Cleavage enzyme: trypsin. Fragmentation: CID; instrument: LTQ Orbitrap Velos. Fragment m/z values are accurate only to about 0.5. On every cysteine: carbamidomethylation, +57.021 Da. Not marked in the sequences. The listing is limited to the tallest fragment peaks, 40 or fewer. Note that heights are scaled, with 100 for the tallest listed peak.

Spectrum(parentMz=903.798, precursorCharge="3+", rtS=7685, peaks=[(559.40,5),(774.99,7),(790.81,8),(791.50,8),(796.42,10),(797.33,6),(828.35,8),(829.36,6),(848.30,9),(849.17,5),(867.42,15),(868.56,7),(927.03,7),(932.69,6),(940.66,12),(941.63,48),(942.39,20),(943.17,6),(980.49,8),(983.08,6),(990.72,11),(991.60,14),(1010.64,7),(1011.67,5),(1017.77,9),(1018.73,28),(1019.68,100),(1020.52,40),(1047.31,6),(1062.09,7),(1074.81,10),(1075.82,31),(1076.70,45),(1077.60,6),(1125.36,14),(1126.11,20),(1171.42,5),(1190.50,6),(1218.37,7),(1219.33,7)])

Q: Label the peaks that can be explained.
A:
1019.68	y18++
941.63	y16++
1075.82	y19++
867.42	y7
1125.36	y20++
990.72	y17++
796.42	y6
848.30	y14++
790.81	y13++
828.35	b8
980.49	y8
868.56	y7 isotope
797.33	y6 isotope

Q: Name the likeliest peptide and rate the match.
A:
1) LGCEVLGVSVDSQFTHLAWINTPR(+10): 99%

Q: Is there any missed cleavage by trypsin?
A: None present.

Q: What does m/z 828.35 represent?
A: Ion: b8. m/z: 828.35. Corresponds to the first 8 residues (LGCEVLGV), charge 1+.